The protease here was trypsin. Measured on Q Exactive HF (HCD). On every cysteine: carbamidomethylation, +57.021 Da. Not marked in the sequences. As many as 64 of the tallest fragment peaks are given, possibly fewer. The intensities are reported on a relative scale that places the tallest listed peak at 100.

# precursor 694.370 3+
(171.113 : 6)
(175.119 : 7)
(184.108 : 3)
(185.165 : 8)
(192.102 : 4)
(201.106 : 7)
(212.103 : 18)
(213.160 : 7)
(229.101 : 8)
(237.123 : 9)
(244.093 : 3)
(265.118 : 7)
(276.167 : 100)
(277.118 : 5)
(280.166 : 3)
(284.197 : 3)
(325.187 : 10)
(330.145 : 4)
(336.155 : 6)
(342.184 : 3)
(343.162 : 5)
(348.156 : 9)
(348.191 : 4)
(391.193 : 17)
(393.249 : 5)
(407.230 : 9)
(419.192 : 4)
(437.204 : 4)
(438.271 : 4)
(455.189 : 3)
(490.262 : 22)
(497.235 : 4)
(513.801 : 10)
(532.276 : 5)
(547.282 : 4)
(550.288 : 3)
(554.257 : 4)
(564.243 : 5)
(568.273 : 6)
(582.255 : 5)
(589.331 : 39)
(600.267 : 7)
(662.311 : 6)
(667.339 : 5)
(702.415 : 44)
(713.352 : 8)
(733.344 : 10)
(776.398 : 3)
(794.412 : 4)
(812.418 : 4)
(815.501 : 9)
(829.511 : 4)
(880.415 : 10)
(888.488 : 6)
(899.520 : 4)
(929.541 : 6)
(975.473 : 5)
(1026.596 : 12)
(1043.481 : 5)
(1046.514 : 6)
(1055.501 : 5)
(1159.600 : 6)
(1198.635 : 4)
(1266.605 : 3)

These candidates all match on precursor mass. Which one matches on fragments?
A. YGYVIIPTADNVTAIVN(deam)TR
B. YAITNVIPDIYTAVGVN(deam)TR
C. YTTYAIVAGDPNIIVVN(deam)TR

Option C, YTTYAIVAGDPNIIVVN(deam)TR. How many b and y ions match? 4 for A, 6 for B and 17 for C.

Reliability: very likely
Fragment ions: 171.113 -> internal-VA, 175.119 -> y1, 184.108 -> internal-PN-28, 185.165 -> internal-IV-28, 212.103 -> internal-PN, 213.160 -> internal-IV, 237.123 -> a2, 244.093 -> internal-AGD, 265.118 -> b2, 276.167 -> y2, 284.197 -> internal-AIV, 325.187 -> internal-PNI, 336.155 -> internal-TYA, 343.162 -> internal-VAGD, 348.156 -> b3-18, 348.191 -> internal-YAI, 391.193 -> y3, 437.204 -> internal-TTYA, 438.271 -> internal-PNII, 490.262 -> y4, 513.801 -> y9(2+), 582.255 -> b5-18, 589.331 -> y5, 600.267 -> b5, 702.415 -> y6, 713.352 -> b6, 794.412 -> b7-18, 812.418 -> b7, 815.501 -> y7, 929.541 -> y8, 1026.596 -> y9, 1055.501 -> b10, 1198.635 -> y11, 1266.605 -> b12